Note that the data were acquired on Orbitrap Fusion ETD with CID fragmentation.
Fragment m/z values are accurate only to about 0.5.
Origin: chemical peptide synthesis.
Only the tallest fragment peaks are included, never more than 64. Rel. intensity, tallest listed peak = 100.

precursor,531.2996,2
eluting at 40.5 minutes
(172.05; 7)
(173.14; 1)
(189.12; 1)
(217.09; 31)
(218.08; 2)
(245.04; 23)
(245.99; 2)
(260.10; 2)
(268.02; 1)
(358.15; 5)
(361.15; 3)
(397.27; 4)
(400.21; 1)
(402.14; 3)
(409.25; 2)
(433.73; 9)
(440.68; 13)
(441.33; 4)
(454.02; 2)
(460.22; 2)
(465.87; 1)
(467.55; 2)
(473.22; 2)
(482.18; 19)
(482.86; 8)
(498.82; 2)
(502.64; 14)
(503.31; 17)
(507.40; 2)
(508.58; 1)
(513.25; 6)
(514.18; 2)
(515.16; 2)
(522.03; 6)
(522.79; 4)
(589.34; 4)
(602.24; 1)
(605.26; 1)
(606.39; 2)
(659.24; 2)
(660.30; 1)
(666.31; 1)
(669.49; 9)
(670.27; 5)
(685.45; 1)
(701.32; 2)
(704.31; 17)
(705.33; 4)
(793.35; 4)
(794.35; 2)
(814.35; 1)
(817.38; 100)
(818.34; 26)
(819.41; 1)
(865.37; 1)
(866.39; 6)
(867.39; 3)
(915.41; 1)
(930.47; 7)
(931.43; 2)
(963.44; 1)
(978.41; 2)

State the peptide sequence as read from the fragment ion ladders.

The precursor at m/z 531.2996, charge 2+, has a neutral mass of 1060.585 Da.

y series, C-terminal residue first, counted from water plus a proton (19.018):
y(n) 361.15: +342.13 = possibly R + W (order not shown)
y(n) 460.22: +99.07 = V
y(n) 589.34: +129.12 = E
y(n) 704.31: +114.97 = D
y(n) 817.38: +113.07 = L/I
y(n) 930.47: +113.09 = L/I
Beyond the last y ion, up to the whole peptide (MH+): 131.12 = M

Take a proton (1.007) as the start and read the b series from the N-terminus:
b2 245.04: +244.03 = possibly D + E, or F + P, or L/I + M, or M(+15.99) + P (order not shown)
b3 358.15: +113.11 = L/I
b4 473.22: +115.07 = D

Sequence with mass gaps: MLLDEV(342.13 Da). Each L may be isoleucine.

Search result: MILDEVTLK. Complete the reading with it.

TLK accounts for the 342.13 gap (calc. 342.227).
Total: 1060.584 Da calculated, 1060.585 Da from the precursor.

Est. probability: 0.99
Matched peaks: 217.09 (a2), 245.04 (b2), 358.15 (b3), 361.15 (y3), 460.22 (y4), 473.22 (b4), 589.34 (y5), 704.31 (y6), 705.33 (y6 13C), 817.38 (y7), 818.34 (y7 13C), 930.47 (y8), 931.43 (y8 13C)